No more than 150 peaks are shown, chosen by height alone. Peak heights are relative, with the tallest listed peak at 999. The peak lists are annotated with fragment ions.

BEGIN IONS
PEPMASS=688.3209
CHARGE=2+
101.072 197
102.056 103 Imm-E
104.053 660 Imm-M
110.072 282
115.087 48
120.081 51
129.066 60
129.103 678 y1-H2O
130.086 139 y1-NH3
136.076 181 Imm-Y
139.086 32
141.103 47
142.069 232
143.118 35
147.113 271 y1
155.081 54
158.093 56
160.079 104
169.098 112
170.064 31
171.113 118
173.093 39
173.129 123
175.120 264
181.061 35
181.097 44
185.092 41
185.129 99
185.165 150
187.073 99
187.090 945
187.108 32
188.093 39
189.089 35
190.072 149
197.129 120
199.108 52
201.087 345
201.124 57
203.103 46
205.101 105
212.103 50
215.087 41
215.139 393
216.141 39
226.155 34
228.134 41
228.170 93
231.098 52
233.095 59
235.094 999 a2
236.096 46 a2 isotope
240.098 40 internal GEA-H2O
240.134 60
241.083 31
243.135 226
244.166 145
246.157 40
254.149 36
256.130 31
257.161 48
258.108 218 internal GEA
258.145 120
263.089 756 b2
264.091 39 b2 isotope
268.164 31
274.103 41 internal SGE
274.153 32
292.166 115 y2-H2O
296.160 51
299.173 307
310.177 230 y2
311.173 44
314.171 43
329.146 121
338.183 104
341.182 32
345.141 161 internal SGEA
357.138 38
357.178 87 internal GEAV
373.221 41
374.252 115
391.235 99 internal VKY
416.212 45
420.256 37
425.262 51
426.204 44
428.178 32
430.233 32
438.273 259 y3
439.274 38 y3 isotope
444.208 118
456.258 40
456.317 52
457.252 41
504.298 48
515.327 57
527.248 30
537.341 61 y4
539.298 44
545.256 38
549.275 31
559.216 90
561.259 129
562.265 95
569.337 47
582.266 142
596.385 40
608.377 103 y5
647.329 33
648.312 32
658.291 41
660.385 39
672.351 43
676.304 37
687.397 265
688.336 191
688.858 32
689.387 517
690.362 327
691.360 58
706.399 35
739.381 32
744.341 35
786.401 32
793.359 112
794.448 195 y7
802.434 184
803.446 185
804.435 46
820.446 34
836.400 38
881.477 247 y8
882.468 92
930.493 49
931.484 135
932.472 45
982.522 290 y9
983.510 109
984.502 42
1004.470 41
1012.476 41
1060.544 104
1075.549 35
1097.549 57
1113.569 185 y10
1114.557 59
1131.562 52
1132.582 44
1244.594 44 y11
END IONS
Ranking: {"MMMTSGEAVKYK": "99%"}
Modified residues: none; Chemical formula: C58H98N14O18S3; Monoisotopic mass: 1374.6346 Da; Mass error: -5.3 ppm; Matched intensity: 36%; Bond coverage: 10 of 11; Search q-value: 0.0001; Protein match: ADP,ATP carrier protein (aac, P02723); Residues: 246-257; Observed mass: 1374.627 Da

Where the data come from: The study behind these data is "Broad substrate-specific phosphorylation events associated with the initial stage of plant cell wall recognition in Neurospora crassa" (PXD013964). The biological material was derived from Neurospora crassa. Conditions of this sample: strain: FGSC 2489; genotype: wild type; medium: Vogel's salts, pre-grown on 2% sucrose; treatment: D-xylose; dose: 2 mM; time: 2 minute. The protease used was trypsin. For these measurements the instrument was Q Exactive.